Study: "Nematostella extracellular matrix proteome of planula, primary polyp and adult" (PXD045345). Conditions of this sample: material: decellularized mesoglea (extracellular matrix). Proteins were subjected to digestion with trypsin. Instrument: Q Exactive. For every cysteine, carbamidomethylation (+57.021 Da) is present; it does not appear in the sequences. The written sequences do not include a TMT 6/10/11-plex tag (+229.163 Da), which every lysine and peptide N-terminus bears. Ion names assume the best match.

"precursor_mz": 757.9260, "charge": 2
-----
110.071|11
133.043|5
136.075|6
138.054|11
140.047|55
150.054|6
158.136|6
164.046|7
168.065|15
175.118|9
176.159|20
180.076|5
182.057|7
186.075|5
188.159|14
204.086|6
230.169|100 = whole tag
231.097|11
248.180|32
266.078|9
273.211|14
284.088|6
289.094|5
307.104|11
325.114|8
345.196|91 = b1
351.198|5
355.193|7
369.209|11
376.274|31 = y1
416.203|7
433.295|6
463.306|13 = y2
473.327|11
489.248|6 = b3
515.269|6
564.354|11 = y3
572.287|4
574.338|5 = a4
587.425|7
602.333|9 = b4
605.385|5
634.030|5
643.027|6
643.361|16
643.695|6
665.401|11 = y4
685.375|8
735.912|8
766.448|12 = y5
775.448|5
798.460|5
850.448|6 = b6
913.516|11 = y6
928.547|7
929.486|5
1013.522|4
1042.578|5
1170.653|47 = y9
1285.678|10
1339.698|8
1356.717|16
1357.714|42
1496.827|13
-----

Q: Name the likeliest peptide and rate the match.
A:
1. DGSLFTTTSK	99%